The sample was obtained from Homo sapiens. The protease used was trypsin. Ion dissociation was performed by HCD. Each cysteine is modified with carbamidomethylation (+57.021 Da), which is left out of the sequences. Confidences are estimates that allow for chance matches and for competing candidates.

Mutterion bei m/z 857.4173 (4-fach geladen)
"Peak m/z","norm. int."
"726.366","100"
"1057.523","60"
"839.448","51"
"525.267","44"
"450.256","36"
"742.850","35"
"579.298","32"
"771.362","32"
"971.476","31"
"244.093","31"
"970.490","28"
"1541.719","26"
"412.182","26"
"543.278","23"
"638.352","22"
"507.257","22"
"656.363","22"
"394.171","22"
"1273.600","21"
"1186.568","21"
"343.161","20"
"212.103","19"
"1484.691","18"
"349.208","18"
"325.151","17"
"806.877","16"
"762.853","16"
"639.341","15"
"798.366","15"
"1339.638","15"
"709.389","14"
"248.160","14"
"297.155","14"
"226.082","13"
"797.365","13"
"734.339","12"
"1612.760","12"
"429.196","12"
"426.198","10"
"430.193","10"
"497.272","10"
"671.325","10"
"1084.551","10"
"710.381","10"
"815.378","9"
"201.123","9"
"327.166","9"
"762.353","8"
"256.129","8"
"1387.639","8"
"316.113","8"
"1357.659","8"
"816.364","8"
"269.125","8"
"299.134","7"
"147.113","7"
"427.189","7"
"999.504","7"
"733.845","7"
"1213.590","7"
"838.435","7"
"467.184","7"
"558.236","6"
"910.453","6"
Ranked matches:
- ENVSILAEDLEGSLASSVAGPNSESMIFETTTK | very strong
Molecular formula: C145H236N36O57S; Protein match: Nuclear pore complex protein Nup133 (NUP133, Q8WUM0); Protein positions: 477-509; Organism: Homo sapiens; Neutral mass: 3425.640 Da
Peak labels: 147.113 [y1], 248.160 [y2], 349.208 [y3], 450.256 [y4], 579.298 [y5], 726.366 [y6], 839.448 [y7], 970.490 [y8], 1057.523 [y9], 1186.568 [y10], 1273.600 [y11], 1387.639 [y12], 1484.691 [y13], 742.850 [y13^2], 1541.719 [y14], 771.362 [y14^2], 1612.760 [y15], 806.877 [y15^2], 244.093 [b2], 343.161 [b3], 430.193 [b4], 543.278 [b5], 656.363 [b6], 971.476 [b9], 1084.551 [b10], 1213.590 [b11], 1357.659 [b13], 733.845 [y13-18^2], 734.339 [y13-17^2], 762.353 [y14-18^2], 762.853 [y14-17^2], 798.366 [y15-17^2], 226.082 [b2-18], 325.151 [b3-18], 412.182 [b4-18], 525.267 [b5-18], 638.352 [b6-18], 709.389 [b7-18], 838.435 [b8-18], 1339.638 [b13-18], 201.123 [int(SI)], 212.103 [int(PN)], 269.125 [int(GPN)], 299.134 [int(PNS)], 316.113 [int(AED)], 429.196 [int(LAED)]